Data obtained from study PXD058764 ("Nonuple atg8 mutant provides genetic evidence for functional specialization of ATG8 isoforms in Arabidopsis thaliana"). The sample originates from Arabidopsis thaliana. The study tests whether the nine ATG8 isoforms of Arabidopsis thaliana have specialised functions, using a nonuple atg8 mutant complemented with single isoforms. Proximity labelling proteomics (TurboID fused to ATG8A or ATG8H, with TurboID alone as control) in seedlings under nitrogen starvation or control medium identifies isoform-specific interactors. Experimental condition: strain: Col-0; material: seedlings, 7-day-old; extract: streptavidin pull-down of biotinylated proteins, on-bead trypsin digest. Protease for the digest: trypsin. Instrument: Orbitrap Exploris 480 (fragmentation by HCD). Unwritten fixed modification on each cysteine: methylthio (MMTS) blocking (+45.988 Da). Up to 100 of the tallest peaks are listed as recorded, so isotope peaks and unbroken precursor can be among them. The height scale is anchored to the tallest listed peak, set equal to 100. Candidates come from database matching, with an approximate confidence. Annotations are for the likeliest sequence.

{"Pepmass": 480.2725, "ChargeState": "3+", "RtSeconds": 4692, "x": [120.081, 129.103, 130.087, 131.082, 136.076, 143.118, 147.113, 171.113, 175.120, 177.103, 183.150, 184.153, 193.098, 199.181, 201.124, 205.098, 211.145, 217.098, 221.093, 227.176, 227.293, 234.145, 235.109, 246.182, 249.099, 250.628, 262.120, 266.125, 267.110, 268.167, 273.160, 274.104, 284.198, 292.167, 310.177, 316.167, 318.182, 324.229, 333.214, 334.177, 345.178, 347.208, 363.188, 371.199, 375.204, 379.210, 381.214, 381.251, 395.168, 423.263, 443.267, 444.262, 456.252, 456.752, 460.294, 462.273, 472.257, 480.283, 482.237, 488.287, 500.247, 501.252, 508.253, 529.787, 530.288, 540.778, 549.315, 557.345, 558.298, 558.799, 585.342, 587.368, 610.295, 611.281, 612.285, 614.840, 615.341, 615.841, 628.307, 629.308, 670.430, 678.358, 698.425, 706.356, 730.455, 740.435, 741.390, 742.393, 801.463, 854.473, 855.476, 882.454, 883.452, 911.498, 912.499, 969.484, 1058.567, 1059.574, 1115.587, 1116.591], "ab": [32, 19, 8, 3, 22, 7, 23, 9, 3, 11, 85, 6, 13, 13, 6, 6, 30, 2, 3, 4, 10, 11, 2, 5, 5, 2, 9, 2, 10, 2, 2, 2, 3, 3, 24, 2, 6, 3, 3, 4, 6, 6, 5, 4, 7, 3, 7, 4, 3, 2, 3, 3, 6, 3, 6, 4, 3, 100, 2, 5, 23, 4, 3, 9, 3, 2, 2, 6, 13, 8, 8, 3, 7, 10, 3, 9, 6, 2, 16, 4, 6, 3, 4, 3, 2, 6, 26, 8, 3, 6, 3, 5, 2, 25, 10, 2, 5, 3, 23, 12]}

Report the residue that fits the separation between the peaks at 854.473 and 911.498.
Here the gap is 57.025, a match for glycine (G) with its residue mass of 57.021.

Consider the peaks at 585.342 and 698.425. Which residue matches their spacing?
Gap of 113.083 observed, consistent with residue mass 113.084 for leucine or isoleucine (L/I).

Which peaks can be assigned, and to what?
ion	m/z
a2	183.15
immonium F	120.08
b2	211.15
y6	741.39
y8	911.50
y1	147.11
y4	500.25
y10	1115.59
y1-H2O	129.10
y5	628.31
II-CO internal	199.18
y10^2	558.30
y10 M+1	1116.59
GF-CO internal	177.10
y2	234.15
HE internal	267.11
y5-NH3	611.28
y8 M+1	912.50
y11^2	614.84
y9^2	529.79
IG internal	171.11
GFG internal	262.12
y1-NH3	130.09
y6 M+1	742.39
b6	585.34
y10^2 M+1	558.80
IGFG internal	375.20
y5-H2O	610.30
IG-CO internal	143.12
IGF internal	318.18
a6	557.35
y7	854.47
y8^2	456.25
a2 M+1	184.15
y3-H2O	345.18
GF internal	205.10
y11^2 M+1	615.34
a7	670.43
y9	1058.57
HE-H2O internal	249.10
y3	363.19
b7	698.43
y5 M+1	629.31
II internal	227.18
b4	381.25
y6^2	371.20
y4 M+1	501.25
y8^2 M+1	456.75
b3	324.23
QHE internal	395.17
y7 M+1	855.48
LQHE internal	508.25
LQH internal	379.21
y5-NH3 M+1	612.29
IIG internal	284.20
y9 M+1	1059.57
y9^2 M+1	530.29
y11^2 M+2	615.84
y4-H2O	482.24
y4^2	250.63
QH internal	266.13

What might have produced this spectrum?
PIIGFGLLQHESK
Posterior probability: 99%

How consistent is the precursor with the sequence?
The theoretical m/z is 480.2733, which gives an error of -1.6 ppm.

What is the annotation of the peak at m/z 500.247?
The ion y4 accounts for m/z 500.247: the last 4 residues (HESK), charge 1+.

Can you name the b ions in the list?
b2, b3, b4, b6 and b7.